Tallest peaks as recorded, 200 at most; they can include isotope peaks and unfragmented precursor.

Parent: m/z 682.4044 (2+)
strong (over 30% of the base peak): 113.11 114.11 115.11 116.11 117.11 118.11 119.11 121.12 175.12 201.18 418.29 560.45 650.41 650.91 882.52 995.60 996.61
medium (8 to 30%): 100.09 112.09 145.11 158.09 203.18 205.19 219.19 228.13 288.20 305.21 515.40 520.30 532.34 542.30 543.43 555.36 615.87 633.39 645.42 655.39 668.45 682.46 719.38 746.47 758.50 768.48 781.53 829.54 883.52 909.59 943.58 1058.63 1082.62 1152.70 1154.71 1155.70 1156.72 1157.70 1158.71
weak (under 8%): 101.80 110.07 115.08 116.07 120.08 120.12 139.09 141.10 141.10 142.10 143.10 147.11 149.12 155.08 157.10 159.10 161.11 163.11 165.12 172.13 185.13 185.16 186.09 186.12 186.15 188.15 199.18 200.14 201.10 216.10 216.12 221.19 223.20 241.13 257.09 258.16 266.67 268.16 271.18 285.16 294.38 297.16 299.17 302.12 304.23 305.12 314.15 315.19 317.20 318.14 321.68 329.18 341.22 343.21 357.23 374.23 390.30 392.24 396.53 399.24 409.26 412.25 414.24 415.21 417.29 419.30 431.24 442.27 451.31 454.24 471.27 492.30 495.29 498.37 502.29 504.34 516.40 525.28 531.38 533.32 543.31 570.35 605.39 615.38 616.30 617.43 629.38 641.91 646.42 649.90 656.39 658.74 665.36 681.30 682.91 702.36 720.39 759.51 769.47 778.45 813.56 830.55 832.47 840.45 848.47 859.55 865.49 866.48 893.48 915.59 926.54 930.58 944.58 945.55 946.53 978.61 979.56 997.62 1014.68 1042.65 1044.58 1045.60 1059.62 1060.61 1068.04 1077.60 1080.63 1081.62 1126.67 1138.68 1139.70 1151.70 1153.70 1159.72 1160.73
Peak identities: 121.12 -> reporter; 116.11 -> reporter; 113.11 -> reporter; 114.11 -> reporter; 117.11 -> reporter; 115.11 -> reporter; 119.11 -> reporter; 118.11 -> reporter; 175.12 -> y1; 418.29 -> b1; 882.52 -> y8-CH4SO; 650.91 -> prec-CH4SO^2 13C; 650.41 -> prec-CH4SO^2; 532.34 -> b2; 655.39 -> y6-CH4SO; 645.42 -> b3; 883.52 -> y8-CH4SO 13C; 305.21 -> tag ion; 719.38 -> y6; 542.30 -> y5-CH4SO; 158.09 -> y1-NH3; 829.54 -> b5; 758.50 -> b4; 943.58 -> b6; 112.09 -> R-NH3 immonium; 390.30 -> a1; 617.43 -> a3; 832.47 -> y7; 944.58 -> b6 13C; 258.16 -> y2-CH4SO; 120.12 -> reporter; 720.39 -> y6 13C; 543.31 -> y5-CH4SO 13C; 830.55 -> b5 13C; 759.51 -> b4 13C; 504.34 -> a2; 702.36 -> y6-NH3; 1042.65 -> b7; 419.30 -> b1 13C; 646.42 -> b3 13C; 305.12 -> y2-NH3
Possible identities:
1. (itraq8)-LNILANVM(ox)R	99%
Mods: an iTRAQ 8-plex tag on the N-terminus and oxidation on M8
Chemical formula: C52[13C]7H106N17[15N]O16S
Precursor error: -1.3 ppm
From protein: 2-oxoglutarate dehydrogenase, mitochondrial (PTTT1_LOCUS17809, A0A8J9X2L8)
Position in protein: 340-348
Organism: Phaeodactylum tricornutum

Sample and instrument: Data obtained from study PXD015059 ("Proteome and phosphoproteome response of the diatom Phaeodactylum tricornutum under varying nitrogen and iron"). The analysed material came from Phaeodactylum tricornutum. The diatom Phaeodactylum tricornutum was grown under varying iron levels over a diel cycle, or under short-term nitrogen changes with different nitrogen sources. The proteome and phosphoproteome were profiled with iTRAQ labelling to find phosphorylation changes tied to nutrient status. Conditions of this sample: material: cells. Digestion of the proteins employed trypsin. Spectra from LTQ Orbitrap Velos.